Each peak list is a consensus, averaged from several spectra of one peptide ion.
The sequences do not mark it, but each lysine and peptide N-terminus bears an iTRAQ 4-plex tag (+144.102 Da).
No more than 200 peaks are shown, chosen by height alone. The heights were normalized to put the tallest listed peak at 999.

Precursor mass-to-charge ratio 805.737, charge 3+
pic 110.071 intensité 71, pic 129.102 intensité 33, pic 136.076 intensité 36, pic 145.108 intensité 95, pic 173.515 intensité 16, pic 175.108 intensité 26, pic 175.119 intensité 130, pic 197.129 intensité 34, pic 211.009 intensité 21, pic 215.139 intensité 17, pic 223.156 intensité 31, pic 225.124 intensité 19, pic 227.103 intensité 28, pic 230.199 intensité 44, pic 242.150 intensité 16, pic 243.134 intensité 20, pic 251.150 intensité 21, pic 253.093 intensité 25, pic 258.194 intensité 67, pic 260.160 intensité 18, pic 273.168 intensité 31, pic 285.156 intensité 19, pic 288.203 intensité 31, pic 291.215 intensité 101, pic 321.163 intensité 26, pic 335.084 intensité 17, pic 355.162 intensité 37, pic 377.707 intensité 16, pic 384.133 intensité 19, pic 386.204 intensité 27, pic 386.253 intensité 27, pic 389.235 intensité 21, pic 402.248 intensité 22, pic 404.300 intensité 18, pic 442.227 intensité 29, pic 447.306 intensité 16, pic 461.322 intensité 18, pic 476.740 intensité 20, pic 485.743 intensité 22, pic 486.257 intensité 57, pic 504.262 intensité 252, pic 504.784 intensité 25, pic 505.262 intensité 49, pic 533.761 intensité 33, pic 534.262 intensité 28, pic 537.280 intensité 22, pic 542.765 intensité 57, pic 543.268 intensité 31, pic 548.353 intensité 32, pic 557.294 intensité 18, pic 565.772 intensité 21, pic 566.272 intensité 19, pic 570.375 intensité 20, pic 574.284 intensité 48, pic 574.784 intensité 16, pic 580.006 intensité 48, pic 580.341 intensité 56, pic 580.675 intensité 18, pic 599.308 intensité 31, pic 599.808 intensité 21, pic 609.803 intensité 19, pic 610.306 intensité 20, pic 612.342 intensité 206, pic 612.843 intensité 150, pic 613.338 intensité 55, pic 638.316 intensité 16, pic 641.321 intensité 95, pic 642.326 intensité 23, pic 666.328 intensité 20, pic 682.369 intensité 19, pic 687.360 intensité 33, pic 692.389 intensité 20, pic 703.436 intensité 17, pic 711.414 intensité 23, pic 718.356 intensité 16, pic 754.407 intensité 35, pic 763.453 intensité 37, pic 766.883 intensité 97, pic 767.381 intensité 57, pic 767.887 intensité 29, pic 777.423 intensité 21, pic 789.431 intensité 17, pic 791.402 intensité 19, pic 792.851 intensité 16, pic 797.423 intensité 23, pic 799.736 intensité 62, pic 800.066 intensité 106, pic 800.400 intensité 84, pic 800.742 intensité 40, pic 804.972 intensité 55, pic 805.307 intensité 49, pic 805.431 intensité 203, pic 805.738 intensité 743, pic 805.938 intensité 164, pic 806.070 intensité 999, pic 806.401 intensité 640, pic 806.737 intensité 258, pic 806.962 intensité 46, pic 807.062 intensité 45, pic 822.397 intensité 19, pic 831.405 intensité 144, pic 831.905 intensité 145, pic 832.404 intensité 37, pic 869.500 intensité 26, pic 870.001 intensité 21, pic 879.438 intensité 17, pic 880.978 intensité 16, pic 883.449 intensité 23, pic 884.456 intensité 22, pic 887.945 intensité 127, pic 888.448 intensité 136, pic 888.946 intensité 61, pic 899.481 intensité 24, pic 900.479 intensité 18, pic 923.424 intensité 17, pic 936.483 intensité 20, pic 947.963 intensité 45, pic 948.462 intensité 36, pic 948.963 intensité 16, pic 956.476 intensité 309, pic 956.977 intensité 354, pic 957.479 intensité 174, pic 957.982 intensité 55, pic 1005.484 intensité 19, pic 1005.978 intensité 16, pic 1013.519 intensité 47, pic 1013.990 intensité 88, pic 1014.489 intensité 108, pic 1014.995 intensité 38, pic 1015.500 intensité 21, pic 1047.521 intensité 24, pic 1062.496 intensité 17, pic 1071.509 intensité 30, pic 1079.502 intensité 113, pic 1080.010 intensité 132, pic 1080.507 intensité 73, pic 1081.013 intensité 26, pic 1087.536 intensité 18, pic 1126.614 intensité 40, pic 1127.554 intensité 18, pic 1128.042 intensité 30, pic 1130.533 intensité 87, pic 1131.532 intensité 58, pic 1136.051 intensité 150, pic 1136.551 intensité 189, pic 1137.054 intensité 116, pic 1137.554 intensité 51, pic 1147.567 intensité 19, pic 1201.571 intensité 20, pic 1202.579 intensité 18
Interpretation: LMDHIESNLAPNNRENFTR
ID confidence: 0.99
Elemental formula: C99[13C]3H163N32[15N]O33S
Explained intensity: 71%
Bonds covered: 13 of 18
Peak annotations: 175.119 -> y1, 537.280 -> y4, 666.328 -> y5, 1147.567 -> y9, 574.284 -> y9^2, 609.803 -> y10^2, 766.883 -> y13^2, 831.405 -> y14^2, 887.945 -> y15^2, 956.476 -> y16^2, 1013.990 -> y17^2, 1079.502 -> y18^2, 258.194 -> b1, 389.235 -> b2, 504.262 -> b3, 641.321 -> b4, 321.163 -> b4^2, 754.407 -> b5, 377.707 -> b5^2, 883.449 -> b6, 442.227 -> b6^2, 485.743 -> b7^2, 542.765 -> b8^2, 599.308 -> b9^2, 1130.533 -> y9-17, 565.772 -> y9-17^2, 1201.571 -> y10-17, 879.438 -> y15-17^2, 947.963 -> y16-17^2, 1005.484 -> y17-17^2, 476.740 -> b7-18^2, 533.761 -> b8-18^2, 230.199 -> a1, 799.736 -> p-18^3, 800.066 -> p-17^3, 805.738 -> p^3, 215.139 -> int IE-28, 223.156 -> int HI-28, 225.124 -> int IE-18, 243.134 -> int IE, 251.150 -> int HI, 253.093 -> int DH, 384.133 -> int MDH, 386.204 -> int SNLA, 110.071 -> imm H, 145.108 -> whole tag, 505.262 -> b3 M+1, 534.262 -> b8-18^2 M+1, 543.268 -> b8^2 M+1, 566.272 -> y9-17^2 M+1, 574.784 -> y9^2 M+1, 599.808 -> b9^2 M+1, 610.306 -> y10^2 M+1, 642.326 -> b4 M+1, 767.381 -> y13^2 M+1, 767.887 -> y13^2 M+2, 800.400 -> p-17^3 M+1, 800.742 -> p-17^3 M+2, 806.070 -> p^3 M+1, 806.401 -> p^3 M+2, 806.737 -> p^3 M+3, 831.905 -> y14^2 M+1, 832.404 -> y14^2 M+2, 884.456 -> b6 M+1, 888.448 -> y15^2 M+1, 888.946 -> y15^2 M+2, 948.462 -> y16-17^2 M+1, 948.963 -> y16-17^2 M+2, 956.977 -> y16^2 M+1, 957.479 -> y16^2 M+2, 957.982 -> y16^2 M+3, 1005.978 -> y17-17^2 M+1, 1014.489 -> y17^2 M+1, 1014.995 -> y17^2 M+2, 1015.500 -> y17^2 M+3, 1080.010 -> y18^2 M+1, 1080.507 -> y18^2 M+2, 1081.013 -> y18^2 M+3, 1131.532 -> y9-17 M+1, 1202.579 -> y10-17 M+1

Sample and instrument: In terms of species, the sample is from Plasmodium falciparum. Spectra were acquired by HCD fragmentation.